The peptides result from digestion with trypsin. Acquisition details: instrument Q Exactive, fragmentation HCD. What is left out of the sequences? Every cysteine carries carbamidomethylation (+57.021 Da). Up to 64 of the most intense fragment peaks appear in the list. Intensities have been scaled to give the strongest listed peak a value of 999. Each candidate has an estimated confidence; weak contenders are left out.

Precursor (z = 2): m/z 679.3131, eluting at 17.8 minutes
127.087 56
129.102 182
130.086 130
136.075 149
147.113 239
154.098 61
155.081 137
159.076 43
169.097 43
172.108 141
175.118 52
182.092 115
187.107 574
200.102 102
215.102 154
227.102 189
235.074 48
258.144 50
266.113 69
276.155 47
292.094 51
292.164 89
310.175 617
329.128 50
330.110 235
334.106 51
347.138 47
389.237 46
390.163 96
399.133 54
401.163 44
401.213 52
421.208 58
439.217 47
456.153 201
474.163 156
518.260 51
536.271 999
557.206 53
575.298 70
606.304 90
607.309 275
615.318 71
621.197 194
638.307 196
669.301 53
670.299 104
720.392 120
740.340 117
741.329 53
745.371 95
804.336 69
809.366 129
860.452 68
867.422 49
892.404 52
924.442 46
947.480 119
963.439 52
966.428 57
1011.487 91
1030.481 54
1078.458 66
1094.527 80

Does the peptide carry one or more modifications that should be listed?
Yes, it bears oxidation on M3 and oxidation on M6.

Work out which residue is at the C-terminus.
Lysine, written K.

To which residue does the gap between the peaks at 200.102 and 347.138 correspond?
The gap amounts to 147.036; the matching residue is methionine (M) with oxidation at residue mass 147.035.

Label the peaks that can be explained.
129.102 y1-H2O | 130.086 y1-NH3 | 136.075 Imm-Y | 147.113 y1 | 169.097 int. AP | 172.108 a2 | 182.092 b2-H2O | 200.102 b2 | 227.102 int. PE | 235.074 int. M(+15.99)S | 292.094 int. M(+15.99)SG | 292.164 y2-H2O | 310.175 y2 | 329.128 b3-H2O | 330.110 b3-NH3 | 347.138 b3 | 390.163 int. PEY | 421.208 y3-H2O | 439.217 y3 | 474.163 b5-NH3 | 518.260 y4-H2O | 536.271 y4 | 607.309 y5 | 621.197 b6-NH3 | 670.299 prec-H2O++ | 720.392 y6 | 804.336 b8-H2O | 860.452 y8-CH4SO | 867.422 y7 | 924.442 y8 | 947.480 y9-CH4SO | 1011.487 y9

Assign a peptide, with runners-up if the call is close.
QAM(+15.99)SGM(+15.99)LAPEYK
Assignment confidence: 99%

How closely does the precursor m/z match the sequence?
Calc. m/z 679.3100, error +4.6 ppm.

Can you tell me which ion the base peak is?
m/z 536.271, ion y4, the last 4 residues (PEYK), charge 1+.

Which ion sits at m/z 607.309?
Peak at m/z 607.309, assigned y5: the last 5 residues (APEYK), charge 1+.